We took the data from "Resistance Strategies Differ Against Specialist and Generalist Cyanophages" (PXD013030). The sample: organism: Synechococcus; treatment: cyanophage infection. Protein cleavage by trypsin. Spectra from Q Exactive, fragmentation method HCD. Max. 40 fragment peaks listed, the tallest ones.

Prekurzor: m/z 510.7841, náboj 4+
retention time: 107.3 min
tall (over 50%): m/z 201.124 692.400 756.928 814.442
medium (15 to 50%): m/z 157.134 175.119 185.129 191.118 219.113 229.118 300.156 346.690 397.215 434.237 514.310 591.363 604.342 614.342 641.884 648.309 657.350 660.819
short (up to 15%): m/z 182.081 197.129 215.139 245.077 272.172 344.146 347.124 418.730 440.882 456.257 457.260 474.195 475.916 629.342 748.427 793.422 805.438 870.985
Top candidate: LADLDETTTRPVTLGK[Carbamidomethyl]PR
Certainty: 0.75
Lower-ranked matches: other, probability 0.25
Explained peaks: {"175.119": "y1", "272.172": "y2", "514.310": "y4", "591.363": "y10++", "641.884": "y11++", "756.928": "y13++", "814.442": "y14++", "870.985": "y15++", "185.129": "b2", "300.156": "b3", "805.438": "y14-H2O++", "157.134": "a2", "197.129": "internal PV", "201.124": "internal VT", "215.139": "internal TL", "229.118": "internal DL", "245.077": "internal DE", "344.146": "internal DLD", "456.257": "internal TTRP"}